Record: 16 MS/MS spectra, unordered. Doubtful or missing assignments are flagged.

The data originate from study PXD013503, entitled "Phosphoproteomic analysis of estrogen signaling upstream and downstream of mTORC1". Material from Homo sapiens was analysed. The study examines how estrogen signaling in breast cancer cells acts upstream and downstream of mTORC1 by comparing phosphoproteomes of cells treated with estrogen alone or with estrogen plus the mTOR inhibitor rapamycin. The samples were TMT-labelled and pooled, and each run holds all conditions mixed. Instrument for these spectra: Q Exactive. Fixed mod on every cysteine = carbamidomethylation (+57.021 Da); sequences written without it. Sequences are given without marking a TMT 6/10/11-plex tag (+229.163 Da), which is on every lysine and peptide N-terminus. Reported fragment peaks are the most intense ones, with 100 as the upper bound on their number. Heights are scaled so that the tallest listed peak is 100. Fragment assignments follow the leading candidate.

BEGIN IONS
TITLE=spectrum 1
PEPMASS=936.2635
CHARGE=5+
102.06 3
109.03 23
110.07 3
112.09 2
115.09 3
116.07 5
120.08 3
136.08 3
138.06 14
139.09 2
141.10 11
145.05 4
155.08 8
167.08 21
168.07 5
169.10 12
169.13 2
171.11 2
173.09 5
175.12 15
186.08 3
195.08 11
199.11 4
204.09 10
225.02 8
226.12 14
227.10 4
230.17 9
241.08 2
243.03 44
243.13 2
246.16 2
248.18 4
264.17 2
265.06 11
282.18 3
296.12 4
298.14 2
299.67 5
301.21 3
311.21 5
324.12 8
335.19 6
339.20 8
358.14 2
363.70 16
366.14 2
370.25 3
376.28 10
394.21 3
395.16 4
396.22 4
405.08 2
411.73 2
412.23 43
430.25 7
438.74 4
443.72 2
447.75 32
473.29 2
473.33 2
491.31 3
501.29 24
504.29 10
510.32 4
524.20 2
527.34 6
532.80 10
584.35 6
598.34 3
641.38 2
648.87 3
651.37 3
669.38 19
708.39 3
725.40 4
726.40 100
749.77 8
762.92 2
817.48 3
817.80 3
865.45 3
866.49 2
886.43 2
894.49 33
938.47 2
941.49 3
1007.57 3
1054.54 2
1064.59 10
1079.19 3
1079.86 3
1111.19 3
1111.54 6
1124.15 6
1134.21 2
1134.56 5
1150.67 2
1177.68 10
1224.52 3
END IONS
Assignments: none made
Call: no peptide assigned

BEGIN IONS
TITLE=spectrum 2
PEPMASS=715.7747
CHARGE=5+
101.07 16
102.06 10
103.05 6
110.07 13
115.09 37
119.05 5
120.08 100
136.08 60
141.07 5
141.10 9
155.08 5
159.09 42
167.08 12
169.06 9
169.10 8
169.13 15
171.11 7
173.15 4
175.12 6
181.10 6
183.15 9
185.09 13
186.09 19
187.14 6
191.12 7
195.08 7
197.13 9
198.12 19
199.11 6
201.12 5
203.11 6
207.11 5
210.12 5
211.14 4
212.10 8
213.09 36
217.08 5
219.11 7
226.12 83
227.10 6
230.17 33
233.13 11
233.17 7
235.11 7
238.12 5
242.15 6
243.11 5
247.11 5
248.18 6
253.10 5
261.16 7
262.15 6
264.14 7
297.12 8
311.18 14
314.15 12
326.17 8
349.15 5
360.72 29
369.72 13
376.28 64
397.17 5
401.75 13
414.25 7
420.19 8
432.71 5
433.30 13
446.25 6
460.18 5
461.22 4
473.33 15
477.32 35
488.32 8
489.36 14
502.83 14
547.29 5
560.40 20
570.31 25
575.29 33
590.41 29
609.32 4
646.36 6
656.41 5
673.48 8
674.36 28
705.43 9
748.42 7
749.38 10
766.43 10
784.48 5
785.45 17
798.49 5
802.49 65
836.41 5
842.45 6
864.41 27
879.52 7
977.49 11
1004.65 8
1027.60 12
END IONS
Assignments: none made
Call: no reliable match

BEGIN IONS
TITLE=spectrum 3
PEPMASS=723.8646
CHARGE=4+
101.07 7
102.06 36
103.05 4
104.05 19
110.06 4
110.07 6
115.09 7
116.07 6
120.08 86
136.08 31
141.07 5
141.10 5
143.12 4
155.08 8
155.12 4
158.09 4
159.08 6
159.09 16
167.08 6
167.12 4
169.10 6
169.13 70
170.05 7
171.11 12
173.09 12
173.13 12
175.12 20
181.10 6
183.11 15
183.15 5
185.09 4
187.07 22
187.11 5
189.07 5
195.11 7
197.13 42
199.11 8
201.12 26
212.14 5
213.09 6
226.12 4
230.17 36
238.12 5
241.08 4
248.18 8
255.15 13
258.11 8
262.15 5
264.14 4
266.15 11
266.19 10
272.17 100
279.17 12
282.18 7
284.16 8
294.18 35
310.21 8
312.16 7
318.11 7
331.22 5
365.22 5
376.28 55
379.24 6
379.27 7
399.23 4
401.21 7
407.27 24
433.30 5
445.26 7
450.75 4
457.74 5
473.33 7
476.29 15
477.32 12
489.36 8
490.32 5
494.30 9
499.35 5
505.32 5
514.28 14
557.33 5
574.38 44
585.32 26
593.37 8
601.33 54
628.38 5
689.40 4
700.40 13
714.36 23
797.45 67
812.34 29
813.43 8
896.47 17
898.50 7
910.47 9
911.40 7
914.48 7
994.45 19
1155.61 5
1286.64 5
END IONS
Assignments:
175.12 y1 +R
272.17 y2 +P
401.21 y3 +E
601.33 y5 +SI
700.40 y6 +V
797.45 y7 +P
399.23 y7 2+
898.50 y8 +T
1155.61 y11 +GEA
1286.64 y12 +M
331.22 b1 +T
445.26 b2 +N
812.34 b5 +S(ph)AE
158.09 y1-NH3
255.15 y2-NH3
585.32 b4-H3PO4
714.36 b5-H3PO4
813.43 b6-H3PO4
914.48 b7-H3PO4
994.45 b7-H2O
258.11 int. GEA
266.15 int. PVS-H2O
284.16 int. PVS
294.18 int. PPV
310.21 int. PVL
318.11 int. MGE
407.27 int. PPVL
494.30 int. PPVLS
593.37 int. PPVLSV
102.06 imm E
104.05 imm M
230.17 whole tag
Call: TNS(ph)AEVTPPVLSVMGEATPVSIEPR isolated at M+2
Match probability: 0.90
Mods: phosphorylation on S3
Calculated mass: 2889.4398 Da
Backbone bonds with an ion: 12 of 24
Protein's organism: Homo sapiens

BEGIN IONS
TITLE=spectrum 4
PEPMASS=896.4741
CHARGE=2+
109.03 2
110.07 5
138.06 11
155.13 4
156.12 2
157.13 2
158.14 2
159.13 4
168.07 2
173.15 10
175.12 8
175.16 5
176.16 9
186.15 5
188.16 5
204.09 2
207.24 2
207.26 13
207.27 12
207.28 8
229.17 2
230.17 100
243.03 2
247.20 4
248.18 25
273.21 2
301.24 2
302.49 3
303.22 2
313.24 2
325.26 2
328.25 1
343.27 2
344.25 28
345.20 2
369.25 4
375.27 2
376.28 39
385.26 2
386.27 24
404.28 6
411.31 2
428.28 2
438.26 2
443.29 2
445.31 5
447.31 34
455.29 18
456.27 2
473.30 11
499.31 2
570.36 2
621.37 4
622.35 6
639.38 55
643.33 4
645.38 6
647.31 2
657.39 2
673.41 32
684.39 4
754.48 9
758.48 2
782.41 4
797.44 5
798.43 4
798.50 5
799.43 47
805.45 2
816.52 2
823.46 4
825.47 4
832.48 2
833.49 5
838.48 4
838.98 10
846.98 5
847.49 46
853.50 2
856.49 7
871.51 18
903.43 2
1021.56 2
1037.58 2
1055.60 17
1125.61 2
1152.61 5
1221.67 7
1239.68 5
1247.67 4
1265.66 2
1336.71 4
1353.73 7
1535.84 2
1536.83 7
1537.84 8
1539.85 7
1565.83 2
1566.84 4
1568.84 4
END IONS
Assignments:
376.28 y1 +K
447.31 y2 +A
673.41 y4 +PE
871.51 y6 +PT
1055.60 y8 +PS
386.27 b1 +R
473.30 b2 +S
570.36 b3 +P
853.50 y6-H2O
1037.58 y8-H2O
1221.67 y10-H3PO4
455.29 b2-H2O
456.27 b2-NH3
639.38 b4-H3PO4
823.46 b6-H3PO4
903.43 b6-H2O
1021.56 b8-H3PO4
1247.67 b10-H3PO4
445.31 a2
847.49 p-H3PO4 2+
230.17 whole tag
Call: RSPS(ph)PSPTPEAK
Match probability: 0.95
Mods: phosphorylation on S4
Calculated mass: 1790.9334 Da
Backbone bonds with an ion: 8 of 11
Protein's organism: Homo sapiens

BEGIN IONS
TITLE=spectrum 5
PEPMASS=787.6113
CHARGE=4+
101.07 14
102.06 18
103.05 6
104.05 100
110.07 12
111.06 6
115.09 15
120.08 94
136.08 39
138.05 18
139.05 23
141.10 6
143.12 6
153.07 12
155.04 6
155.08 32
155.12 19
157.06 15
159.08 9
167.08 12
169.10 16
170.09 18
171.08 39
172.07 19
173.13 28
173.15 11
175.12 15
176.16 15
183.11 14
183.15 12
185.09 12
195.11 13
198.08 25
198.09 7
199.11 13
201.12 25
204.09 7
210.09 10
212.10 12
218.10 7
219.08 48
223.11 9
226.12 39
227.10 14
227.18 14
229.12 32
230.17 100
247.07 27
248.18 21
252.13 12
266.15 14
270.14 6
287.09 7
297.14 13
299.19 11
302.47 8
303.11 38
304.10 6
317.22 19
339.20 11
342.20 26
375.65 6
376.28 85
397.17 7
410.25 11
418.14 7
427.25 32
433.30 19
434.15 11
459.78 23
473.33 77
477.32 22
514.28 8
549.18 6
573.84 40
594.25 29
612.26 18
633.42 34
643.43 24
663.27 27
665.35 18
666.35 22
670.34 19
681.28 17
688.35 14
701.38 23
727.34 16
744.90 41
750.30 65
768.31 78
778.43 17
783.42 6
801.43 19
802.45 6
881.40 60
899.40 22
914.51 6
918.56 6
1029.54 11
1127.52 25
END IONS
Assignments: none made
Call: no peptide assigned

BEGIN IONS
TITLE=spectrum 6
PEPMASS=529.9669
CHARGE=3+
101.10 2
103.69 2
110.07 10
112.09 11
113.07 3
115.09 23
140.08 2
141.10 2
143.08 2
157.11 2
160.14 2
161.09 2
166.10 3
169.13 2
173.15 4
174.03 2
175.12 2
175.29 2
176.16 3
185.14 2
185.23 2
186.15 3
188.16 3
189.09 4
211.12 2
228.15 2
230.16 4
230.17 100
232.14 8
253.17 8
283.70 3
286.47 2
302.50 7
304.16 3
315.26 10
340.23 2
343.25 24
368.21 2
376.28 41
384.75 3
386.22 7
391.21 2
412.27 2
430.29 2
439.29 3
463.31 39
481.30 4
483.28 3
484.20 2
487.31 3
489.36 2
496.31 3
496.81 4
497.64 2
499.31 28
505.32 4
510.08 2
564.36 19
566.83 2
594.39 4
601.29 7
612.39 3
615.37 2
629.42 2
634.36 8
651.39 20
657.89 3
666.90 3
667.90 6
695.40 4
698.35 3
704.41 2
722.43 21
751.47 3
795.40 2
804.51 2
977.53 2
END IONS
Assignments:
376.28 y1 +K
463.31 y2 +S
564.36 y3 +T
651.39 y4 +S
722.43 y5 +A
496.31 y7 2+ +LR
343.25 b1 +L
430.29 b2 +S
634.36 y4-NH3
704.41 y5-H2O
487.31 y7-H2O 2+
412.27 b2-H2O
499.31 b3-H3PO4
612.39 b4-H3PO4
384.75 b5-H3PO4 2+
315.26 a1
161.09 int. ST-CO
189.09 int. ST
228.15 int. RA
112.09 imm R-NH3
230.17 whole tag
Call: LSS(ph)LRASTSK
Match probability: 0.90
Alternative assignments: LS(ph)SLRASTSK - 0.05
Mods: phosphorylation on S3
Calculated mass: 1586.8799 Da
Backbone bonds with an ion: 8 of 9
Protein's organism: Homo sapiens

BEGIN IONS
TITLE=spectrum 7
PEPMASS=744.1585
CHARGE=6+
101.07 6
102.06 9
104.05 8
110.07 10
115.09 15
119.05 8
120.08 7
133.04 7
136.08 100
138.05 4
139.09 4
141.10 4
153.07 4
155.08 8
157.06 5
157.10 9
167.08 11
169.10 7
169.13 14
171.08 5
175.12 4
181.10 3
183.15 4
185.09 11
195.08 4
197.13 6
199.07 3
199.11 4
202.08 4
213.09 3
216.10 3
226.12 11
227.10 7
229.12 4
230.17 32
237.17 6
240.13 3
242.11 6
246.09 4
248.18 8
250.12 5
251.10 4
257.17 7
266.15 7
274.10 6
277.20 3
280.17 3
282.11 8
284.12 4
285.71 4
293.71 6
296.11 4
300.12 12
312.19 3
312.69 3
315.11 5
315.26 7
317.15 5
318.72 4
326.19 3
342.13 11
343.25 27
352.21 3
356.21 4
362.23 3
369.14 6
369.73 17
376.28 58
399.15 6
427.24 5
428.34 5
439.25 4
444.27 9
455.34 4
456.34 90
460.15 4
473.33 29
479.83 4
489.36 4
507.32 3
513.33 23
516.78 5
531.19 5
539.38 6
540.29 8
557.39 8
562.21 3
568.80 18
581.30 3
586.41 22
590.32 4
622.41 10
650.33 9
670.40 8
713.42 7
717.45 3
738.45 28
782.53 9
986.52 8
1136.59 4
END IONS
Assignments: none made
Call: not identified

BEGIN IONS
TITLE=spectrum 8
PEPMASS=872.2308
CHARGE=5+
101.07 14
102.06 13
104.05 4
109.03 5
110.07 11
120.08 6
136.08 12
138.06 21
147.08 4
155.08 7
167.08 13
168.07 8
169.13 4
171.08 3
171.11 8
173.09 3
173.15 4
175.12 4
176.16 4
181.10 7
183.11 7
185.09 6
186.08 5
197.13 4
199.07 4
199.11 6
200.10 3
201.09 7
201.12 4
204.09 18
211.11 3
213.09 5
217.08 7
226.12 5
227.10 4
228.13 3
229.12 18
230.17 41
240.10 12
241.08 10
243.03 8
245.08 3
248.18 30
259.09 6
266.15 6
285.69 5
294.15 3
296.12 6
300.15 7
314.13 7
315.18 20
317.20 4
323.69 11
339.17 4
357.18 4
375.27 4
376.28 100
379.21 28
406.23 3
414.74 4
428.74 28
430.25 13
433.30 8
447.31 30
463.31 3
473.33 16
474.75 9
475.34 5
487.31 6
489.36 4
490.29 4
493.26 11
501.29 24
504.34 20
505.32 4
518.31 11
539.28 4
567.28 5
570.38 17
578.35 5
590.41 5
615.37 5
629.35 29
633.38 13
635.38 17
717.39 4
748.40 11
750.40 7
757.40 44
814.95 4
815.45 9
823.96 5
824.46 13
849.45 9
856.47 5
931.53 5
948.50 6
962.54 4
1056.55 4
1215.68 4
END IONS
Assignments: none made
Call: unassigned

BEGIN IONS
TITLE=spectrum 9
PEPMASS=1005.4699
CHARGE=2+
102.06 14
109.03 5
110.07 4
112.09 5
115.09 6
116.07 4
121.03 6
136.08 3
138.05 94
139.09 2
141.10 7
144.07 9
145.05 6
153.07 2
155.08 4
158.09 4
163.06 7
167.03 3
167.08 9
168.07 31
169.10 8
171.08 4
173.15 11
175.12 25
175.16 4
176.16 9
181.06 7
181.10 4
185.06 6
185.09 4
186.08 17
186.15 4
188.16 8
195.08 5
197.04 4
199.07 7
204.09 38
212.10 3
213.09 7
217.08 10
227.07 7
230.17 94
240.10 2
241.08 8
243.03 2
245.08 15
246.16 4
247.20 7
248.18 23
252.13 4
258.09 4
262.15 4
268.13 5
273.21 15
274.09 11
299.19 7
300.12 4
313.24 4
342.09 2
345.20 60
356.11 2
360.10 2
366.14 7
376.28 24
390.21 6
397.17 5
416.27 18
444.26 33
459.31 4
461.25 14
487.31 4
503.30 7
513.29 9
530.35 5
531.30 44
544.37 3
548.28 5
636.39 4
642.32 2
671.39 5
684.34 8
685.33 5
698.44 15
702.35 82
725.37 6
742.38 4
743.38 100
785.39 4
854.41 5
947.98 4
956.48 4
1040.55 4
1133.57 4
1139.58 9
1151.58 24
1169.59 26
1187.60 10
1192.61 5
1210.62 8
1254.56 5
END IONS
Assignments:
175.12 y1 +R
246.16 y2 +A
390.21 y4 +GS
461.25 y5 +A
548.28 y6 +S
702.35 y8 +PG
345.20 b1 +D
444.26 b2 +V
531.30 b3 +S
743.38 b5 +PD
1040.55 b8 +PSL
158.09 y1-NH3
684.34 y8-H2O
685.33 y8-NH3
785.39 y9-H3PO4
1169.59 y13-H3PO4
513.29 b3-H2O
725.37 b5-H2O
1210.62 b10-H3PO4
416.27 a2
503.30 a3
956.48 p-H3PO4 2+
300.12 int. SPD
397.17 int. SPDP
112.09 imm R-NH3
230.17 whole tag
Call: DVSPDPSLST(ph)PGSAGSAR
Match probability: 0.80
Alternative assignments: DVSPDPSLS(ph)TPGSAGSAR - 0.15
Protein's organism: Homo sapiens

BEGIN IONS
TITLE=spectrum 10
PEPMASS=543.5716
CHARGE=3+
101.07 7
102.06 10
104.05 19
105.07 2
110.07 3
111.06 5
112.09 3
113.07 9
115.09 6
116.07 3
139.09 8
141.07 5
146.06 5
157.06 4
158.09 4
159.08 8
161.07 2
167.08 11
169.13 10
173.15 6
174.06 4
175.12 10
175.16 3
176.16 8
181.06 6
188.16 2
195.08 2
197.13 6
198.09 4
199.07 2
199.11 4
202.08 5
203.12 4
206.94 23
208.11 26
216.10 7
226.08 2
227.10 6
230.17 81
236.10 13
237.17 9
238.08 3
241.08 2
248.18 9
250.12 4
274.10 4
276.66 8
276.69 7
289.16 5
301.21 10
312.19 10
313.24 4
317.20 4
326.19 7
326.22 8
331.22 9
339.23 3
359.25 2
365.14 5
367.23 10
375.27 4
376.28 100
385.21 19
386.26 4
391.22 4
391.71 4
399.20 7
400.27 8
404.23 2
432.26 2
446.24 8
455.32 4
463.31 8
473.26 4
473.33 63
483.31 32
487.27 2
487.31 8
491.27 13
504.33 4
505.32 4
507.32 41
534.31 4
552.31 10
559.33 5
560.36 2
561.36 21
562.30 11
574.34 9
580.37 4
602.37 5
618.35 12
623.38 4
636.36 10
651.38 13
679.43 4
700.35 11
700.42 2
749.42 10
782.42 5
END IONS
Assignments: none made
Call: no peptide assigned

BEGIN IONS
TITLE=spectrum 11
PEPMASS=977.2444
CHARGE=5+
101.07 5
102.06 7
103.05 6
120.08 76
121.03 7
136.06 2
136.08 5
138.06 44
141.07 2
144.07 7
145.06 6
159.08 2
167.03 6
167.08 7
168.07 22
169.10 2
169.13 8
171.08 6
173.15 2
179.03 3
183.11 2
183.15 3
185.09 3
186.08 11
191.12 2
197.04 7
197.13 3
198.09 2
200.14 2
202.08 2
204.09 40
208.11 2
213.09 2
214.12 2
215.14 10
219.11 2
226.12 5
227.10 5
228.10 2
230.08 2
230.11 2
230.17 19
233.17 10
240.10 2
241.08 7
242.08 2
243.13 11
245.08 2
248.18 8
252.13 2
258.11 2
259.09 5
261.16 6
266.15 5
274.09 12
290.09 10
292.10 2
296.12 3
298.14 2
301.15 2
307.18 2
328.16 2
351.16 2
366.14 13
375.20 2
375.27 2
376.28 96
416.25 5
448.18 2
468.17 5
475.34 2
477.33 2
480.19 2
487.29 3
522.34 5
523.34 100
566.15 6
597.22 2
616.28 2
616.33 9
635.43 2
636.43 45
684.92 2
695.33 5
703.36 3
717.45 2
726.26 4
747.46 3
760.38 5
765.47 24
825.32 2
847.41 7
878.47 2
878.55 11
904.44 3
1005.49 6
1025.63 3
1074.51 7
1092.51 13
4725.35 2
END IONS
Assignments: none made
Call: no confident match

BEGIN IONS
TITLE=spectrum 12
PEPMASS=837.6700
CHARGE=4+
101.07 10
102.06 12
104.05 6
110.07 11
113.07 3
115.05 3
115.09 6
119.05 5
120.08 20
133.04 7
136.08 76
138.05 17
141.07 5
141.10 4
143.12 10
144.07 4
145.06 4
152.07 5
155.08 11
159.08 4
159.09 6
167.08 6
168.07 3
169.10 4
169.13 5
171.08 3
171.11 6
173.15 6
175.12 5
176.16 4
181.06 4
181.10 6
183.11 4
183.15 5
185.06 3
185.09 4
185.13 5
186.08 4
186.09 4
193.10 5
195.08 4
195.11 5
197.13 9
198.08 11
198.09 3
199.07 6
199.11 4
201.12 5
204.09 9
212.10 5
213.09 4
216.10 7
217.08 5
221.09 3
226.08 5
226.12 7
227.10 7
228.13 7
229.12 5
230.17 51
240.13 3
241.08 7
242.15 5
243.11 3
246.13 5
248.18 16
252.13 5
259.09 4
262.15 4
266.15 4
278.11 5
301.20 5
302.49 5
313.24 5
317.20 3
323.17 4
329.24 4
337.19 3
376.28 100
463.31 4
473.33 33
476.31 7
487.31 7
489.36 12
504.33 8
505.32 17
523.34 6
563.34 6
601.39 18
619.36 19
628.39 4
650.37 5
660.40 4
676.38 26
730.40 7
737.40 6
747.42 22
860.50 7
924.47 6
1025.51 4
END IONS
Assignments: none made
Call: no confident match

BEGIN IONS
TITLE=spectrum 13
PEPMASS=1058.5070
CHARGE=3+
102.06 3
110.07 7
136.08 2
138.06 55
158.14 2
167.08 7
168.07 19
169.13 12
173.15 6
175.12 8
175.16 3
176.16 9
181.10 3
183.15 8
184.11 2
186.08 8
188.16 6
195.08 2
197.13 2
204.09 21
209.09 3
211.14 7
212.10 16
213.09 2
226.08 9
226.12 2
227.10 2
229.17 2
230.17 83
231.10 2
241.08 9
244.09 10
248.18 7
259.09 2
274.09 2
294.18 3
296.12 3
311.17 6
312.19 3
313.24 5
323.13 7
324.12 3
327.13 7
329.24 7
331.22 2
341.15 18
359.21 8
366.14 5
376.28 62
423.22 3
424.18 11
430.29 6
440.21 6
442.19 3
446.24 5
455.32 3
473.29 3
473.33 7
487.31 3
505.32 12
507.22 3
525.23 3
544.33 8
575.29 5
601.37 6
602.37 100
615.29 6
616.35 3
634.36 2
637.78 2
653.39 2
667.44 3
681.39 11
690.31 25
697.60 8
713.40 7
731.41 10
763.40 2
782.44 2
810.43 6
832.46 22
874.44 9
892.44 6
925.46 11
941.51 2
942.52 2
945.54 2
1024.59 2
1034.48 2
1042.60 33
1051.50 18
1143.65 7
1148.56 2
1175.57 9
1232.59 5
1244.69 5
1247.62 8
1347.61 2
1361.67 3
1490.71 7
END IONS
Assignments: none made
Call: no reliable match

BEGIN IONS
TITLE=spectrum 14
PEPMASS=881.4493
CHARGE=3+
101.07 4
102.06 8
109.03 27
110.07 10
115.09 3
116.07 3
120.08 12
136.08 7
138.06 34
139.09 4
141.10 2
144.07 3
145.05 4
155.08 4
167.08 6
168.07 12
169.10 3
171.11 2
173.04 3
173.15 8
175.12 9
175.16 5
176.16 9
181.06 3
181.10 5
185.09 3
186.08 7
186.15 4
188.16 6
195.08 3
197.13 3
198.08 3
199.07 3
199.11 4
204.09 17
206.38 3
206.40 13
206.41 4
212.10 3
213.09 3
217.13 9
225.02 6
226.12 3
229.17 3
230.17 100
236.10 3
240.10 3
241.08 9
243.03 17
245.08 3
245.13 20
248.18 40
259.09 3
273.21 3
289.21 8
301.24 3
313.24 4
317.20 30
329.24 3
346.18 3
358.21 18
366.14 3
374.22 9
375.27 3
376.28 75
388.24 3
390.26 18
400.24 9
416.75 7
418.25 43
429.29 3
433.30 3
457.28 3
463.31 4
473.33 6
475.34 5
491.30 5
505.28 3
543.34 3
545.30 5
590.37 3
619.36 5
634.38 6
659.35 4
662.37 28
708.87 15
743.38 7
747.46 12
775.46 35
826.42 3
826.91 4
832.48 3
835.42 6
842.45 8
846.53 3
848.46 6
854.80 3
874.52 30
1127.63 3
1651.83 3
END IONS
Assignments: none made
Call: unknown

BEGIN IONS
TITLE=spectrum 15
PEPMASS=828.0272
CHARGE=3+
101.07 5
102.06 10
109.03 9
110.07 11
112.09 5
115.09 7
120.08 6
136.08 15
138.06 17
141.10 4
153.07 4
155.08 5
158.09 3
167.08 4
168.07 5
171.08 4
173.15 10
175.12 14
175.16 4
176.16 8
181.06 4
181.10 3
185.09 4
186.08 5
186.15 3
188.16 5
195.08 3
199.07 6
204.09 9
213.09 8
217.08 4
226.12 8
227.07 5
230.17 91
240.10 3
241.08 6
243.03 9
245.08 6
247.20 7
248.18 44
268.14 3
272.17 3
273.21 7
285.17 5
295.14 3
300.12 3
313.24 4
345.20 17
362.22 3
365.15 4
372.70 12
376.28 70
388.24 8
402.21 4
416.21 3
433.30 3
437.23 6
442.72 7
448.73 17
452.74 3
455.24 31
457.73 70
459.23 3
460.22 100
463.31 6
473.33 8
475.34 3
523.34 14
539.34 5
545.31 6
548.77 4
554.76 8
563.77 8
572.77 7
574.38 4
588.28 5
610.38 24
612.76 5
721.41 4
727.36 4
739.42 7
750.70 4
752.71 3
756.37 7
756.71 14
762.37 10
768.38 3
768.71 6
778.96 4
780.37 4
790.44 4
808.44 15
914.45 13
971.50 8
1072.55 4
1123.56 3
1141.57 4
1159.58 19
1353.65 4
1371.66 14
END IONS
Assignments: none made
Call: no reliable match

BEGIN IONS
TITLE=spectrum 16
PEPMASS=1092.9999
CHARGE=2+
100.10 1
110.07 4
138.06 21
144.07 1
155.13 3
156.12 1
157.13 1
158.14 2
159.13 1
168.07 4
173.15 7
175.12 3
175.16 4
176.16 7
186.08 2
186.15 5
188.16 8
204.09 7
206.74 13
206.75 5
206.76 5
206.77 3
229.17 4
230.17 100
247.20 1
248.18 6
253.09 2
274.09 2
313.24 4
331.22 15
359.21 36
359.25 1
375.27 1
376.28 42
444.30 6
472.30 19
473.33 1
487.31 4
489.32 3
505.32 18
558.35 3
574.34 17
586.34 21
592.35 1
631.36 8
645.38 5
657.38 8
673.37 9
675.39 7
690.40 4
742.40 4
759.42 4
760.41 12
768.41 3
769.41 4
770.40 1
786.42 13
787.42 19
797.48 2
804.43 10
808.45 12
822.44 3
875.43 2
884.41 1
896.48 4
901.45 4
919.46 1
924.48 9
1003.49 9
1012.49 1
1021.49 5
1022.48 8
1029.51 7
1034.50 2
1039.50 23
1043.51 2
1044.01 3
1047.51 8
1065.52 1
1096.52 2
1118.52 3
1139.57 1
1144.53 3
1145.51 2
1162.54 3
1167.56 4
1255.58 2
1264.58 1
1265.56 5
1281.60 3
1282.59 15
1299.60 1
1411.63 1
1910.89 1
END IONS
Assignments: none made
Call: unassigned